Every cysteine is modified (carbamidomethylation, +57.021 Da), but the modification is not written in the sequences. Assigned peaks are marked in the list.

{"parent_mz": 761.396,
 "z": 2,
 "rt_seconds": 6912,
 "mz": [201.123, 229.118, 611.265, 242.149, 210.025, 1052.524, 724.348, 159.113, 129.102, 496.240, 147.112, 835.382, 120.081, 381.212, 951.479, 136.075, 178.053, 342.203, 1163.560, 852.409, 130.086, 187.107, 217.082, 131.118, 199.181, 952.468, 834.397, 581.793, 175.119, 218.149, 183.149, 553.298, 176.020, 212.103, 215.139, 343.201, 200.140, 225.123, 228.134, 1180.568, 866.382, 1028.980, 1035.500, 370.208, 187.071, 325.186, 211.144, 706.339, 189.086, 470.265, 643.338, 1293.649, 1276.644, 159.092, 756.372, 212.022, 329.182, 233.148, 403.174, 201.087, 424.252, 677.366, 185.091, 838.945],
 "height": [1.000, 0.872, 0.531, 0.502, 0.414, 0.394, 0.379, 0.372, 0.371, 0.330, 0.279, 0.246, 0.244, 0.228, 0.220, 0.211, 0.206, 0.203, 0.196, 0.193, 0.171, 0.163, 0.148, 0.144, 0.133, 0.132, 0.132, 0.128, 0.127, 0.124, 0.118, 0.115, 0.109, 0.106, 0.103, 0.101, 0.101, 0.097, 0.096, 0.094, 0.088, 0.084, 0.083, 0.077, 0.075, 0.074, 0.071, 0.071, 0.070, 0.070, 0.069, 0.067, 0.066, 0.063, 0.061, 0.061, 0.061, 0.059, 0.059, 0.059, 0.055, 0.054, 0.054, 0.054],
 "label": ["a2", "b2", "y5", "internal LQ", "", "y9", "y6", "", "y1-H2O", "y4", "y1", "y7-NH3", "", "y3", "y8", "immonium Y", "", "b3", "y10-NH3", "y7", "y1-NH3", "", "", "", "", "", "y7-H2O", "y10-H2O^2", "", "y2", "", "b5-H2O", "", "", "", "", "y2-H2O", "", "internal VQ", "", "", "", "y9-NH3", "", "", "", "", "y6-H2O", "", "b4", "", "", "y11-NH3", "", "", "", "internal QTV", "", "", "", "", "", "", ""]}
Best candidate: DILQTVQLN[+0.9840]DYAK (0.99)
Modified residues: deamidation on N9 | Elemental formula: C67H108N16O24 | Theoretical neutral mass: 1520.7722 Da | Share of listed intensity explained: 64% | Bonds covered: 11 of 12 | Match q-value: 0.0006 | Order taken from the database: D1-I2

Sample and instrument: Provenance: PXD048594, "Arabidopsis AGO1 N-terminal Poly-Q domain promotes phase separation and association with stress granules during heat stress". organism=Arabidopsis thaliana. The sample: material: seedlings, GFP immunoprecipitate. The proteins underwent trypsin digestion. Data acquired on Q Exactive Plus.